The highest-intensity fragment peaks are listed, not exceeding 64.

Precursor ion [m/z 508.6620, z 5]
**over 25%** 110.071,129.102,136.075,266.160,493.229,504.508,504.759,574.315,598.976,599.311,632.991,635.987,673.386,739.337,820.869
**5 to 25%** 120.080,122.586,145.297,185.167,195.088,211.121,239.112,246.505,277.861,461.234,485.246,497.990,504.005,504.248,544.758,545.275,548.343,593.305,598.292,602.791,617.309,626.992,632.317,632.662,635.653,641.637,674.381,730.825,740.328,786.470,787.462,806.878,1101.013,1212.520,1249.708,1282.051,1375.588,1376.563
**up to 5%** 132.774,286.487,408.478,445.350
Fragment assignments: 461.234 y4, 574.315 y5, 673.386 y6, 786.470 y7, 266.160 b2, 545.275 b9++, 602.791 b10++, 739.337 b13++, 493.229 b13+++, 820.869 b14++, 129.102 y1-H2O, 730.825 b13-NH3++, 110.071 H immonium, 136.075 Y immonium
First choice: HKPEYTPHVDTGDYIIVINAEK [very likely, 90%]
Mods: none; Elemental formula: C115H175N29O36; Precursor mass error: -0.7 ppm; Bonds covered: 9 of 21; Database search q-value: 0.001

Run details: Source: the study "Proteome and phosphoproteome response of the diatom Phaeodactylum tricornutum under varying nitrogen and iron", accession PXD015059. The sample: organism: Phaeodactylum tricornutum; material: cells. The peptides result from digestion with trypsin. Instrument = LTQ Orbitrap Velos.